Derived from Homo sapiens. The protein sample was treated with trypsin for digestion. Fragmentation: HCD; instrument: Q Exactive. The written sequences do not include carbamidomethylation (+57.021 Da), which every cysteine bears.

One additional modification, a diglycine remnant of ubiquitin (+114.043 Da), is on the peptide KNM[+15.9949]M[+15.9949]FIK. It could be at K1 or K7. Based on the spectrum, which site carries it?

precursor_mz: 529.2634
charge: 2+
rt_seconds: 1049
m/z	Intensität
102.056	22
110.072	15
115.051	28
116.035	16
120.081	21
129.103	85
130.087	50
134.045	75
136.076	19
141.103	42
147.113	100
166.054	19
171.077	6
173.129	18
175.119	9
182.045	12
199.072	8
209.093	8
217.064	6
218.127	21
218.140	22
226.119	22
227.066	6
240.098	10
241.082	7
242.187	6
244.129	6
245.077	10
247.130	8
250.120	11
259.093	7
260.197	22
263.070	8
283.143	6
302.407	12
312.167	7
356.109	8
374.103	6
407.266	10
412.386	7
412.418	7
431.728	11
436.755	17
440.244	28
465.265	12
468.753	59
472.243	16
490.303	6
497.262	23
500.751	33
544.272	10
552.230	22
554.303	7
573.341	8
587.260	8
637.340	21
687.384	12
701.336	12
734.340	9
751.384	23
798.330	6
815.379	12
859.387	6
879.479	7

Localization to K1 is in line with y1 at 147.113, y2 at 260.197 and y5 at 701.336; localization to K7 is not. The modification is on K1: K[+114.0429]NM[+15.9949]M[+15.9949]FIK.

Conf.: high, 99%
Identified fragments:
m/z 120.08: immonium F
m/z 129.10: y1-H2O
m/z 130.09: y1-NH3
m/z 147.11: y1
m/z 242.19: y2-H2O
m/z 260.20: y2
m/z 407.27: y3
m/z 490.30: y4-CH4SO
m/z 497.26: precursor-CH4SO 2+
m/z 554.30: y4
m/z 587.26: b4-CH4SO
m/z 637.34: y5-CH4SO
m/z 701.34: y5
m/z 751.38: y6-CH4SO
m/z 798.33: b5
m/z 815.38: y6